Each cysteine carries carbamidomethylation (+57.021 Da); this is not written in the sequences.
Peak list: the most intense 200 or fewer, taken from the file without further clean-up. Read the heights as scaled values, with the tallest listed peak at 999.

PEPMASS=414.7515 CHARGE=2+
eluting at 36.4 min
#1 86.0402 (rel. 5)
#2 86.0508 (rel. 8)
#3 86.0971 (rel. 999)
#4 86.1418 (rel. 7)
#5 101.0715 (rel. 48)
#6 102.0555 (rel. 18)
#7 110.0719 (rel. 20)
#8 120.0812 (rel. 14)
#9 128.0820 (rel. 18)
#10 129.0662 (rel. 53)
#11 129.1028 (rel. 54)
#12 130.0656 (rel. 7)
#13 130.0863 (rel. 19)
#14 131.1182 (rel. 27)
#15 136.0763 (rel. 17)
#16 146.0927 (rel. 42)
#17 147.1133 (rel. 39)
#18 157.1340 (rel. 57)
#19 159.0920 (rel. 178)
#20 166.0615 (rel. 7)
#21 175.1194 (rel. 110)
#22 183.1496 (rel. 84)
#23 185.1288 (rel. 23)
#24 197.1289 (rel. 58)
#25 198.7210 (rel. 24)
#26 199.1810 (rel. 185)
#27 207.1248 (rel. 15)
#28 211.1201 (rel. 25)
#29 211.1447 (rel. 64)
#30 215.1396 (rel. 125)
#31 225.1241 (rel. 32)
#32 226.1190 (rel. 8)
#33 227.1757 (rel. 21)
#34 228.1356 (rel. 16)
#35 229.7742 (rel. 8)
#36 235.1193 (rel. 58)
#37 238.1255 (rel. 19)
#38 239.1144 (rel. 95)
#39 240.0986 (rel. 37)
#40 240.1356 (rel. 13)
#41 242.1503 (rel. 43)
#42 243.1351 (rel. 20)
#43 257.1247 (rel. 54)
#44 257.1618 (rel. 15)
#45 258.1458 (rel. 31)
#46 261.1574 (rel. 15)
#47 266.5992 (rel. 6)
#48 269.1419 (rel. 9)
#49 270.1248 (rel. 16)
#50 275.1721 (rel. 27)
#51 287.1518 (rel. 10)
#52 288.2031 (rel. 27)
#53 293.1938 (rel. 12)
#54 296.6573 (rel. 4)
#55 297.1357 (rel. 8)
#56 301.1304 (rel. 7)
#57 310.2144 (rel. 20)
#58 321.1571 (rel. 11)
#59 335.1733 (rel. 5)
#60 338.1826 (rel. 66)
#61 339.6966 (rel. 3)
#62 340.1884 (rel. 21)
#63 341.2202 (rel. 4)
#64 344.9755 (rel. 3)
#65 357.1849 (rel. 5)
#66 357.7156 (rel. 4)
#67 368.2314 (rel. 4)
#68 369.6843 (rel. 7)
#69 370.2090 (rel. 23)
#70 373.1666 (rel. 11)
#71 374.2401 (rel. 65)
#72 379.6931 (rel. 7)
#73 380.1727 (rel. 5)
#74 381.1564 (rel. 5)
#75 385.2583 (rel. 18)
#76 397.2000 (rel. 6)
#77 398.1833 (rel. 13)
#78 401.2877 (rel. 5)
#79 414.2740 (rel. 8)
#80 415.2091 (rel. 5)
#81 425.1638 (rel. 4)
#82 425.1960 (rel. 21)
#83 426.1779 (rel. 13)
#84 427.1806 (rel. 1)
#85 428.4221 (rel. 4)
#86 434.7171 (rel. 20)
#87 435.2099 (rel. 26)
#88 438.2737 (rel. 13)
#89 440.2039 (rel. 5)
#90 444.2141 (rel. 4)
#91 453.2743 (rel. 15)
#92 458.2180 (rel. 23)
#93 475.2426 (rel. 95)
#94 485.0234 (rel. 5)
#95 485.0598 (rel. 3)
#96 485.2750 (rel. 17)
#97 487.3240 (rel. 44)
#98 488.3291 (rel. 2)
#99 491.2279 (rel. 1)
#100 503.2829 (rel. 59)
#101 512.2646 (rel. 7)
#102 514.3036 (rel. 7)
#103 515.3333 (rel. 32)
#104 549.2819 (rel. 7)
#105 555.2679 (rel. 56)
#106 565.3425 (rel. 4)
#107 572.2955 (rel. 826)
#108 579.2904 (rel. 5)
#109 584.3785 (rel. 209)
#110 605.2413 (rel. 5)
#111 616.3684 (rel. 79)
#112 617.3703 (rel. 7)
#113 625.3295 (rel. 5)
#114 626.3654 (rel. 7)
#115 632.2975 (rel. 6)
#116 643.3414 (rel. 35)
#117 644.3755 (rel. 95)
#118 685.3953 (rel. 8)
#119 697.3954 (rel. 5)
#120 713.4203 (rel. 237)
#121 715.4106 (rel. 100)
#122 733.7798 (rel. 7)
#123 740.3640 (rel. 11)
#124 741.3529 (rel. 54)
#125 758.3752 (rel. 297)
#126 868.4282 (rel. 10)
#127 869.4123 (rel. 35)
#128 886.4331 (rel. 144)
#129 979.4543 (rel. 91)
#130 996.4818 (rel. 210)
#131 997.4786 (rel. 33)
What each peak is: 86.0971 imm(L/I), 175.1194 y1+, 715.4106 y6+, 644.3755 y5+, 157.1340 a2+, 515.3333 y4+, 288.2031 y2+, 185.1288 b2+, 102.0555 imm(E), 626.3654 y5-H2O+, 401.2877 y3+, 697.3954 y6-H2O+, 341.2202 NIL internal
Ranked matches:
1) LAENILR - 0.75
Neutral mass: 827.488 Da

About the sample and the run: Experimental condition: organism: Treponema phagedenis; material: cell pellet. Enzyme used for proteolysis: trypsin. Data acquired on Q Exactive.